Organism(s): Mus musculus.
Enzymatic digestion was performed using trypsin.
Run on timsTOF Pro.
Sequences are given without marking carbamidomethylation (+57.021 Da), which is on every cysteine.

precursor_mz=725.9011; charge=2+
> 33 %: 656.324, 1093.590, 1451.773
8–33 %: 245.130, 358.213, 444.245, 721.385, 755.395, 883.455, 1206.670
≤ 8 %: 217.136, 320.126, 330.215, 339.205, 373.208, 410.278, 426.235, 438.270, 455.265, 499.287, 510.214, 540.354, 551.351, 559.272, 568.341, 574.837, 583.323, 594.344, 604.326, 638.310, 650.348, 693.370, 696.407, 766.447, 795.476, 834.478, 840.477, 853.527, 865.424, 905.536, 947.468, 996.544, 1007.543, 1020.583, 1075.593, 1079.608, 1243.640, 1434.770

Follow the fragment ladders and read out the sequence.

For precursor m/z 725.9011 and charge 2+: neutral mass 1449.788 Da.

y series, read from the C-terminus, starting from water plus a proton (19.018):
y? 373.208: +354.190 = a stretch of undetermined residues
y? 444.245: +71.037 = A
y? 559.272: +115.027 = D
y? 656.324: +97.052 = P
y? 755.395: +99.071 = V
y? 883.455: +128.060 = Q
y? 996.544: +113.089 = L/I
y? 1093.590: +97.046 = P
y? 1206.670: +113.080 = L/I
From the final y ion to the full peptide (MH+): 244.12 = a mass that would fit F + P, or L/I + M

b ladder as read from the N-terminus, with a proton (1.007) as the base:
b2 245.130: +244.123 = a mass that would fit F + P, or L/I + M
b3 358.213: +113.083 = L/I
b4 455.265: +97.052 = P
b6 696.407: +241.142 = a mass that would fit L/I + Q
b7 795.476: +99.069 = V

Reading, N- to C-terminus: <gap 244.123>LPLQVPDA<gap 354.190> (unresolved stretches are given as masses). Read L as L or I.

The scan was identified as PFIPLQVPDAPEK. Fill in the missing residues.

244.123 = PF (calculated 244.121)
354.190 = PEK (calculated 354.190)
Peptide mass: 1449.787 Da (calculated).

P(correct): 99%
Peak labels:
y3 +PEK 373.208
y4 +A 444.245
y5 +D 559.272
y6 +P 656.324
y7 +V 755.395
y8 +Q 883.455
y9 +L 996.544
y10 +P 1093.590
y11 +I 1206.670
b2 +PF 245.130
b3 +I 358.213
b4 +P 455.265
b6 +LQ 696.407
b7 +V 795.476
y4-18 426.235
y6-18 638.310
a2 217.136
a3 330.215
PLQ internal 339.205
PLQV internal 438.270
PLQVPD internal 650.348